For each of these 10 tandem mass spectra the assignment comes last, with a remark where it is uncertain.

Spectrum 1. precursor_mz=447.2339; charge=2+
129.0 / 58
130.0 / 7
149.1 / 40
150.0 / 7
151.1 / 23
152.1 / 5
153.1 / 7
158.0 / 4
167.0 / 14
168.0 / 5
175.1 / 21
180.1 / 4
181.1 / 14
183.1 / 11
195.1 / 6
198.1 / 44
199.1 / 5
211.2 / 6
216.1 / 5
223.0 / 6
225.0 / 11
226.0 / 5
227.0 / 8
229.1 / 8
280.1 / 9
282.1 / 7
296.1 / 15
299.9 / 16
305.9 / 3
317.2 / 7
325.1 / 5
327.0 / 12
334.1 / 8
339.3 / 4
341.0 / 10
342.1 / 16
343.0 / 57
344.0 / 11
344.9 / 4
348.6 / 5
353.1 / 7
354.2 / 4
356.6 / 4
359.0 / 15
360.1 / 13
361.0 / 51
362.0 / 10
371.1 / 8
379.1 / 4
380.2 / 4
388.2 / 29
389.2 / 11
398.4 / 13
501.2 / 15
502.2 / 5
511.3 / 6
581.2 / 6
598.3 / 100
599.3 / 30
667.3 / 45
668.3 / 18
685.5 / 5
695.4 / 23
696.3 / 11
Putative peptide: KS(+79.97)PIAAAR
Assignment confidence: 99%
Chemical formula: C35H65N12O13P
Mass error: +0.1 ppm
Explained intensity: 41%
Cleavages seen: 5 of 7
Neutral mass: 892.453 Da
Order taken from the database: K1-S2
Peak annotations: 598.3 is y6, 667.3 is y7-H3PO4, 198.1 is b2-H3PO4, 599.3 is y6 13C, 388.2 is y4, 175.1 is y1, 668.3 is y7-H3PO4 13C, 299.9 is y6 2+, 296.1 is b2, 501.2 is y5, 398.4 is prec-H3PO4 2+, 389.2 is y4 13C, 334.1 is y7-H3PO4 2+, 229.1 is y2-NH3, 317.2 is y3, 502.2 is y5 13C, 158.0 is y1-NH3

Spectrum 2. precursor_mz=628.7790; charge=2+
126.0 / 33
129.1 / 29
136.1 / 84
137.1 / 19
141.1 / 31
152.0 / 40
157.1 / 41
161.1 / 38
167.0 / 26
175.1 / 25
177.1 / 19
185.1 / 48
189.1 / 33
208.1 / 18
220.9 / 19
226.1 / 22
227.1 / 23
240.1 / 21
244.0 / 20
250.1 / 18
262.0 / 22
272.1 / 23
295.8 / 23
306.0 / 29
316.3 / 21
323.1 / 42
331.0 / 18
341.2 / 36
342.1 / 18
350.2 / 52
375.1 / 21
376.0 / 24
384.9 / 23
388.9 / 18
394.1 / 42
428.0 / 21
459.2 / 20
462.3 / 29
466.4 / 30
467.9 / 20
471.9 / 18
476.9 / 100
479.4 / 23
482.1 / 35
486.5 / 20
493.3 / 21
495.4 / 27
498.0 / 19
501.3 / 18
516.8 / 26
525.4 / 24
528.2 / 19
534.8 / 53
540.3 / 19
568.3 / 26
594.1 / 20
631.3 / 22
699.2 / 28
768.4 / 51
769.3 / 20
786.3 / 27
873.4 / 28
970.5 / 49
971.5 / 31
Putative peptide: TSPSSS(+79.97)PASLSR
Assignment confidence: 90%
Chemical formula: C47H82N15O23P
Mass error: -0.9 ppm
Explained intensity: 23%
Cleavages seen: 6 of 11
Neutral mass: 1255.543 Da
Order taken from the database: T1-S2, S4-A8
Peak annotations: 534.8 is y10 2+, 350.2 is y7-H3PO4 2+, 970.5 is y10-H3PO4, 157.1 is y1-H2O, 161.1 is a2, 189.1 is b2, 971.5 is y9, 462.3 is y4, 873.4 is y9-H3PO4, 175.1 is y1, 262.0 is y2, 375.1 is y3

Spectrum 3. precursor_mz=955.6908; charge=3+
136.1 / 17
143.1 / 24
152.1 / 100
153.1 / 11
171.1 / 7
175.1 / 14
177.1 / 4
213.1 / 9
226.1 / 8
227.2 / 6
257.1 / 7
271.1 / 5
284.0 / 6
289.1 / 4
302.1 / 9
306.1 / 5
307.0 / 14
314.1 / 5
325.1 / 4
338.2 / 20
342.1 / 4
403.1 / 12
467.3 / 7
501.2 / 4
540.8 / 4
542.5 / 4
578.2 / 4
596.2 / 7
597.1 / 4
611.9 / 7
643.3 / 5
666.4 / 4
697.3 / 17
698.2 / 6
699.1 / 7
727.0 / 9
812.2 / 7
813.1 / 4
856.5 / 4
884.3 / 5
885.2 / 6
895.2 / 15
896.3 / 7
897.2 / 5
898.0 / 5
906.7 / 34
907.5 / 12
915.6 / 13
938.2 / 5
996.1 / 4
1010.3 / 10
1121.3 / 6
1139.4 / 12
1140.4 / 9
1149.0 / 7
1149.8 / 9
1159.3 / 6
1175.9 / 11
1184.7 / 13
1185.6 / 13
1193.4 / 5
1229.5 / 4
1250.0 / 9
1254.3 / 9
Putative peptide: GLMAGGRPEGQYS(+79.97)EDEDT(+79.97)DTEEYR
Assignment confidence: 75%
Not ruled out: GLMAGGRPEGQY(+79.97)SEDEDT(+79.97)DTEEYR (prob. 25%)
Neutral mass: 2864.051 Da
Peak annotations (first sequence): 152.1 is b3 2+, 906.7 is y13 2+, 143.1 is a2, 338.2 is y2, 136.1 is imm. Y, 697.3 is y5, 895.2 is y7-H3PO4, 175.1 is y1, 1139.4 is y9-H3PO4, 1010.3 is y8-H3PO4, 302.1 is b3, 1254.3 is y10-H3PO4, 1140.4 is y9-H3PO4 13C, 812.2 is y6, 171.1 is b2, 596.2 is y4, 896.3 is y7-H3PO4 13C, 467.3 is y3, 698.2 is y5 13C, 643.3 is b7, 813.1 is y6 13C, 578.2 is y4-H2O

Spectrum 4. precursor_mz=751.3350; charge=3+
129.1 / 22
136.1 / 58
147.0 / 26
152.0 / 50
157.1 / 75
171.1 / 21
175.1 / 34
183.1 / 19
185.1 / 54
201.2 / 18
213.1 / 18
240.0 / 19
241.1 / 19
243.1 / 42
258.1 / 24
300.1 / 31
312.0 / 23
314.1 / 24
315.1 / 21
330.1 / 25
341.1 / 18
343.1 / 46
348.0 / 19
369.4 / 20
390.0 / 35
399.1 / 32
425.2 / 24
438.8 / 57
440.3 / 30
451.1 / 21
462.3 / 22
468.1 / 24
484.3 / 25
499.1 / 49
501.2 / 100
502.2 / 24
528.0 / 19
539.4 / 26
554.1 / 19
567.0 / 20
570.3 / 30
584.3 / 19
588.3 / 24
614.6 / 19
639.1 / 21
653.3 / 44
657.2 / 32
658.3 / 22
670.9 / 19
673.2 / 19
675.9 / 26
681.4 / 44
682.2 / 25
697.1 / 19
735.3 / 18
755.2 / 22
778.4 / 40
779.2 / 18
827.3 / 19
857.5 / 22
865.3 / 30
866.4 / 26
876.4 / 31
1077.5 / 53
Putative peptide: ALEAGGSTSAMTPDSPPT(+79.97)PTQR
Assignment confidence: 98%
Chemical formula: C89H147N26O38PS
Mass error: +0.2 ppm
Explained intensity: 40%
Cleavages seen: 8 of 21
Neutral mass: 2250.983 Da
Order taken from the database: A1-L2, A4-G6, S7-S15, P19-T20
Peak annotations: 501.2 is y4, 157.1 is a2 or y1-H2O, 438.8 is y7 2+, 185.1 is b2, 1077.5 is y10-H3PO4 or b12, 152.0 is y2 2+, 499.1 is b6, 681.4 is y6-H3PO4, 778.4 is y7-H3PO4, 175.1 is y1, 876.4 is y7, 539.4 is b12 2+ or y10-H3PO4 2+, 682.2 is y5, 314.1 is b3, 588.3 is y10 2+ or b13 2+, 502.2 is y4 13C, 827.3 is b18-H3PO4 2+ or b10-H2O, 584.3 is y5-H3PO4

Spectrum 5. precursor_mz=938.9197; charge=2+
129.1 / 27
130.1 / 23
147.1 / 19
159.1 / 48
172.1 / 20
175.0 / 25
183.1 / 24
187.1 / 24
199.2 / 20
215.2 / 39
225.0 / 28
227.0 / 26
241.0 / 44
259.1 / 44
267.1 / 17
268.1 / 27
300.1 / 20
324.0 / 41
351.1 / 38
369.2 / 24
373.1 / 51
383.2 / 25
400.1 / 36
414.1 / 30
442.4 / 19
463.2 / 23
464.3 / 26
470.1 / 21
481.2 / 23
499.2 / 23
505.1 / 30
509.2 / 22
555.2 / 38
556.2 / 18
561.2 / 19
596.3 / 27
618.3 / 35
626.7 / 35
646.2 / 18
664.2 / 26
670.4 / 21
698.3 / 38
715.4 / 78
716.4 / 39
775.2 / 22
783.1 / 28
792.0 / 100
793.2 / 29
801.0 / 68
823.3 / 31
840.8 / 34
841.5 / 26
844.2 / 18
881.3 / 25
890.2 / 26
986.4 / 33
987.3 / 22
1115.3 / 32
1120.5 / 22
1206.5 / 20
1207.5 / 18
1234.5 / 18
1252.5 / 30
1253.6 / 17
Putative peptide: ELGNIHETSQDLS(+79.97)PEK
Assignment confidence: 80%
Not ruled out: ELGNIHETS(+79.97)QDLSPEK (prob. 10%); ELGNIHET(+79.97)SQDLSPEK (prob. 5%)
Neutral mass: 1875.825 Da
Peak annotations (first sequence): 373.1 is y3, 215.2 is a2, 555.2 is y5-H3PO4 or b10 2+, 626.7 is y11-H3PO4 2+, 986.4 is y9-H3PO4, 1115.3 is y10-H3PO4, 414.1 is b4, 1252.5 is y11-H3PO4, 225.0 is b2-H2O, 129.1 is y1-H2O, 664.2 is b6, 890.2 is prec-H3PO4 2+, 499.2 is a5, 987.3 is y9-H3PO4 13C, 509.2 is b5-H2O, 775.2 is b7-H2O, 670.4 is y6-H3PO4, 1206.5 is b11-H2O, 300.1 is b3, 147.1 is y1, 646.2 is b6-H2O, 1253.6 is y11-H3PO4 13C

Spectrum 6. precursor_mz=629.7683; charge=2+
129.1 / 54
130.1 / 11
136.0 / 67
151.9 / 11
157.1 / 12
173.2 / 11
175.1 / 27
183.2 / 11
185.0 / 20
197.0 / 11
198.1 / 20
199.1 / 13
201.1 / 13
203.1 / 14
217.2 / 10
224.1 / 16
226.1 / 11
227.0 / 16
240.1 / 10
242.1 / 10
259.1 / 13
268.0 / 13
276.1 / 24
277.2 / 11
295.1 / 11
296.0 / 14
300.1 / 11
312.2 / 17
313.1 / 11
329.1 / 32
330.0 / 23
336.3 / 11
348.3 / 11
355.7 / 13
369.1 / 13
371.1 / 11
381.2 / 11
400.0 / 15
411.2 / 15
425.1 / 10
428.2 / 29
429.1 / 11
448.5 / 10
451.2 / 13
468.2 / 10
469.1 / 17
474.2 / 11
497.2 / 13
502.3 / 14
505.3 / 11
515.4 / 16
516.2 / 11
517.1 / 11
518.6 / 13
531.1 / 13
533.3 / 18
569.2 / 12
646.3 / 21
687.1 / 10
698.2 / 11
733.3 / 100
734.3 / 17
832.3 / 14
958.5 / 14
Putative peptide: DSGS(+79.97)VSLQETR
Assignment confidence: 95%
Chemical formula: C46H80N15O24P
Mass error: -1.4 ppm
Explained intensity: 35%
Cleavages seen: 6 of 10
Neutral mass: 1257.522 Da
Order taken from the database: D1-S2, G3-S4, Q8-E9, T10-R11
Peak annotations: 733.3 is y6, 329.1 is b4-H3PO4, 428.2 is b5-H3PO4, 175.1 is y1 or a2, 276.1 is y2, 646.3 is y5, 185.0 is b2-H2O, 533.3 is y4, 734.3 is y6 13C, 203.1 is b2, 958.5 is y9-H3PO4, 832.3 is y7, 259.1 is y2-NH3, 157.1 is y1-H2O, 429.1 is b5-H3PO4 13C, 242.1 is b3-H2O

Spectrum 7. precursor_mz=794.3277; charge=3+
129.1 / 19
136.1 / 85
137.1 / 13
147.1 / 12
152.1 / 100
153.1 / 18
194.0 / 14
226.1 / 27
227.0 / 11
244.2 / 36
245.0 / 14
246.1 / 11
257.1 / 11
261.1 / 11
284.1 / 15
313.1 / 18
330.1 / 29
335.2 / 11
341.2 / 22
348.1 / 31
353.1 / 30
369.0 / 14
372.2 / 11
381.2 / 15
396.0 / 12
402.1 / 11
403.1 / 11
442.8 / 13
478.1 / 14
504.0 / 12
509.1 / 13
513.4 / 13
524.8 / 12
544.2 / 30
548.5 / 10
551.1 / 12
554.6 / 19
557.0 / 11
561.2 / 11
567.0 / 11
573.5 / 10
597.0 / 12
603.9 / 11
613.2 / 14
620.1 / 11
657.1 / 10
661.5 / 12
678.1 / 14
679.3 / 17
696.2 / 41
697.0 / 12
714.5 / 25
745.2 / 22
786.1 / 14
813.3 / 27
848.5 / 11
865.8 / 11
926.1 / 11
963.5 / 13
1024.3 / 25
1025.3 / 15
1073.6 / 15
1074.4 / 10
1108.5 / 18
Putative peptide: RSS(+79.97)PDDGNDVSPYSLS(+79.97)PVSNK
Assignment confidence: 55%
Not ruled out: RS(+79.97)SPDDGNDVSPYSLS(+79.97)PVSNK (prob. 40%)
Neutral mass: 2379.961 Da
Peak annotations (first sequence): 136.1 is imm. Y, 244.2 is b2, 348.1 is y3, 544.2 is y5, 330.1 is y3-H2O, 226.1 is b2-H2O, 813.3 is y8-H3PO4 or y15-H2O 2+, 1024.3 is b9, 129.1 is a1 or y1-H2O, 313.1 is b3-H3PO4, 679.3 is y12 2+, 1025.3 is b9 13C, 1073.6 is y10-H3PO4, 613.2 is y6-H3PO4, 513.4 is b10-H3PO4 2+, 147.1 is y1, 557.0 is b11-H3PO4 2+, 261.1 is y2

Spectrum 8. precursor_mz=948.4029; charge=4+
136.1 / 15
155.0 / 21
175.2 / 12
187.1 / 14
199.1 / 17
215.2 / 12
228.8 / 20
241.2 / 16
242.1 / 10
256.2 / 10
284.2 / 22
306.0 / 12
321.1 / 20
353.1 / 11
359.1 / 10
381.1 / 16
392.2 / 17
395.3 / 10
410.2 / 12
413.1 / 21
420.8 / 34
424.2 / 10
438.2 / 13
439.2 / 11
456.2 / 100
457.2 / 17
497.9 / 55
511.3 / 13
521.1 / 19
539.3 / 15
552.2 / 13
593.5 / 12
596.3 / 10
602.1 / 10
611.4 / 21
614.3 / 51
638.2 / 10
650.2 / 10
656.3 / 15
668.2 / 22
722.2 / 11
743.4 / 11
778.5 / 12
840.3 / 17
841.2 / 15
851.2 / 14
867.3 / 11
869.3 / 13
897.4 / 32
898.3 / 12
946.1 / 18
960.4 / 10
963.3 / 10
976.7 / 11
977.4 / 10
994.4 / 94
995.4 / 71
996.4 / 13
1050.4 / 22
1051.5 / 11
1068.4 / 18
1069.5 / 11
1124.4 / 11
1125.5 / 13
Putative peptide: no confident match
Neutral mass: 3789.582 Da

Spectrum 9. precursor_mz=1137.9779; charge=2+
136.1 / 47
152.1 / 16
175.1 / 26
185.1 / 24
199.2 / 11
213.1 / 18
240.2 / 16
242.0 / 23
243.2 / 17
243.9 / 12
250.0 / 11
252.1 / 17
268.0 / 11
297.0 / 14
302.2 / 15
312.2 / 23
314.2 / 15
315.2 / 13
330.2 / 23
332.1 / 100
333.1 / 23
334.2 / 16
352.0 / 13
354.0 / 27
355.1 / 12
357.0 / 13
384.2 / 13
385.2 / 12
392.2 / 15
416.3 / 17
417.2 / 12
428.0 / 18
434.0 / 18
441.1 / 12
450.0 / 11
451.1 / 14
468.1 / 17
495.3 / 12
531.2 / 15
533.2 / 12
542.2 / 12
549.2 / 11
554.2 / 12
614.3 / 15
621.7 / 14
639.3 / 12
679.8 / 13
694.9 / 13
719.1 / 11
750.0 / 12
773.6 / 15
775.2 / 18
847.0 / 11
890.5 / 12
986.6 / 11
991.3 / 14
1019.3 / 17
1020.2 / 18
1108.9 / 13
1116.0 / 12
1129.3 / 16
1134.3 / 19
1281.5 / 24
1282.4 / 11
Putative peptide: VLEAADGS(+79.97)GIFDEDEDDLQR at M+1
Assignment confidence: 99%
Chemical formula: C91H141N24O42P
Explained intensity: 20%
Cleavages seen: 9 of 19
Neutral mass: 2273.941 Da (M+1 peak)
Order taken from the database: V1-L2, E3-I10, E15-D16, L18-Q19
Peak annotations: 175.1 is y1, 1281.5 is y10, 185.1 is a2, 1134.3 is y9, 775.2 is y6, 213.1 is b2, 416.3 is y3, 1019.3 is y8, 531.2 is y4, 314.2 is a3, 890.5 is y7, 1282.4 is y10 13C

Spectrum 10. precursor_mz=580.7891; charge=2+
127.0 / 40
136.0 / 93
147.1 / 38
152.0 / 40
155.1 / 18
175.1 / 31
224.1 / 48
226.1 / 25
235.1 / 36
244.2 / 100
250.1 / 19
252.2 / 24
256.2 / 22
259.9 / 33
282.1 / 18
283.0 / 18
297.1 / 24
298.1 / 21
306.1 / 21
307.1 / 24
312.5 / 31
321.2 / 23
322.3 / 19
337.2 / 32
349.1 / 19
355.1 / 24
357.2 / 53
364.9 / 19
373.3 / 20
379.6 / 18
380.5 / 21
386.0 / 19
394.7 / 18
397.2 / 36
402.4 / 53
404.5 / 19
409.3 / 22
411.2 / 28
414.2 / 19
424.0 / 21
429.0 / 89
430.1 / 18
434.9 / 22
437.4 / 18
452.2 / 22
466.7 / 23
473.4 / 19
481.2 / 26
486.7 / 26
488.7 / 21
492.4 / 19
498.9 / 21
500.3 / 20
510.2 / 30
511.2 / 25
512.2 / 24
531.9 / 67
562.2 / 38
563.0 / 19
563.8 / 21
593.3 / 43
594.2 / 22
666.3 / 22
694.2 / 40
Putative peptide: T(+79.97)PTSTPVHLK
Assignment confidence: 70%
Not ruled out: TPTS(+79.97)TPVHLK (prob. 10%); TPTST(+79.97)PVHLK (prob. 10%); TPT(+79.97)STPVHLK (prob. 10%)
Neutral mass: 1159.564 Da
Peak annotations (first sequence): 531.9 is prec-H3PO4 2+, 402.4 is b8-H3PO4 2+, 593.3 is y5, 147.1 is y1, 397.2 is y3, 297.1 is y5 2+, 594.2 is y5 13C, 666.3 is b7-H3PO4, 282.1 is b3-H3PO4

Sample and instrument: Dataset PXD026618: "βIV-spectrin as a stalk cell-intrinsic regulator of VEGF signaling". Organism of origin: Mus musculus. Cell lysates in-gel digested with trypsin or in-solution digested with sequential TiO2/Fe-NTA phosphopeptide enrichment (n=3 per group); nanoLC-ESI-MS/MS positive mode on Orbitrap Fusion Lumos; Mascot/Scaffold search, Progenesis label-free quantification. Instrument for these spectra: Orbitrap Fusion Lumos. Fragment m/z values are accurate only to about 0.5.